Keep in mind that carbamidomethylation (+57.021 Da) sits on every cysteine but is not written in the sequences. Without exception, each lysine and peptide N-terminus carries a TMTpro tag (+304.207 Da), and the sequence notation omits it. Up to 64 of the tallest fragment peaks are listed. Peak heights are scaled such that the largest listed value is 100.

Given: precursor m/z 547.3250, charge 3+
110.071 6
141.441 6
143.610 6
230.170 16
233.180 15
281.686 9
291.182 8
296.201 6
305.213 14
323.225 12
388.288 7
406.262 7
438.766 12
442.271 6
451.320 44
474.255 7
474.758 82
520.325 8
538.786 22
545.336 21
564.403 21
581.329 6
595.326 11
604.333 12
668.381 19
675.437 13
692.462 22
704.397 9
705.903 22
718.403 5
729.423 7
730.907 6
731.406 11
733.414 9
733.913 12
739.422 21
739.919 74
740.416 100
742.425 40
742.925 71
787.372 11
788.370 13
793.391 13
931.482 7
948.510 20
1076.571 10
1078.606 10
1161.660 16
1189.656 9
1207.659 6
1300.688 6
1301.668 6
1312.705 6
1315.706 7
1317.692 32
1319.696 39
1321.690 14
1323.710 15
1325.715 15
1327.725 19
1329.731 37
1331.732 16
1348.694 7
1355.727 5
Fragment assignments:
* 451.320 = y1
* 564.403 = y2
* 692.462 = y3
* 1078.606 = y7
* 406.262 = b1
* 281.686 = b2^2+
* 948.510 = b6
* 474.758 = b6^2+
* 1076.571 = b7
* 538.786 = b7^2+
* 1189.656 = b8
* 595.326 = b8^2+
* 675.437 = y3-NH3
* 545.336 = b2-NH3
* 729.423 = b4-NH3
* 931.482 = b6-NH3
* 1161.660 = a8
* 305.213 = tag ion
Possible identities:
* TRPSSDQLK, confident, 99%
Calculated monoisotopic mass: 1638.9550 Da; Precursor mass error: -1.1 ppm; Matched intensity: 30%; Bond coverage: 5 of 8; Protein: Spartin (SPART, Q8N0X7); Neutral mass: 1638.953 Da

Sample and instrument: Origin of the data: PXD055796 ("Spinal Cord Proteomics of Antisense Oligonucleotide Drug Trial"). In terms of species, the sample is from Homo sapiens. The peptides result from digestion with trypsin. Acquisition details: instrument Orbitrap Astral, fragmentation HCD.